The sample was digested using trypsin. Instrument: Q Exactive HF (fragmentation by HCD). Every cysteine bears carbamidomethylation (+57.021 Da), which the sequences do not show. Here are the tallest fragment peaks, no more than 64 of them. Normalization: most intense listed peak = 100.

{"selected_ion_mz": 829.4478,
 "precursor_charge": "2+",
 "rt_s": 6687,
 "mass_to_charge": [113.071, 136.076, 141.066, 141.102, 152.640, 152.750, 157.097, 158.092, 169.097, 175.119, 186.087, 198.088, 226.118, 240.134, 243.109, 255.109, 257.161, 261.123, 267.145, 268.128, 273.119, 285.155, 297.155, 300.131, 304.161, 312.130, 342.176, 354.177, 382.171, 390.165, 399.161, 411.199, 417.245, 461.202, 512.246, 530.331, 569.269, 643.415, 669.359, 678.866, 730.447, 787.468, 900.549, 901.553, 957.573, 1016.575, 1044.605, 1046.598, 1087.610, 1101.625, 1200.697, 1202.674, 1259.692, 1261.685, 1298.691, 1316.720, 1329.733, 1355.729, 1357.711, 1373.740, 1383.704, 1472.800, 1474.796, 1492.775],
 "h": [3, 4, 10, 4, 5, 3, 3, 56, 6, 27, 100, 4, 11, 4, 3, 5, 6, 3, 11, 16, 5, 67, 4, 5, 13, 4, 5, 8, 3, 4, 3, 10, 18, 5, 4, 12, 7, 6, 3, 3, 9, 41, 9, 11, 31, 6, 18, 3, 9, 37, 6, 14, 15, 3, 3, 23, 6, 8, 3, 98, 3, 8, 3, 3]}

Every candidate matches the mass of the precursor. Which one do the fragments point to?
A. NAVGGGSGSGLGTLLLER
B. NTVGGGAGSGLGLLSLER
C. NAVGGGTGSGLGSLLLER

C (NAVGGGTGSGLGSLLLER). Per candidate, the matched b and y ions number 13 for A, 9 for B and 19 for C.

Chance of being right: 0.99
Peak annotations:
186.087: b2
1373.740: y15
285.155: b3
158.092: a2
787.468: y7
1101.625: y11
957.573: y9
175.119: y1
1316.720: y14
417.245: y3
1044.605: y10
268.128: b3-NH3
1259.692: y13
1202.674: y12
304.161: y2
530.331: y4
267.145: b3-H2O
901.553: y8 iso1
900.549: y8
730.447: y6
1355.729: y15-H2O
1472.800: y16
643.415: y5
257.161: a3
342.176: b4
273.119: internal GGGT
678.866: y15-NH3^2+
157.097: internal VG
382.171: b5-NH3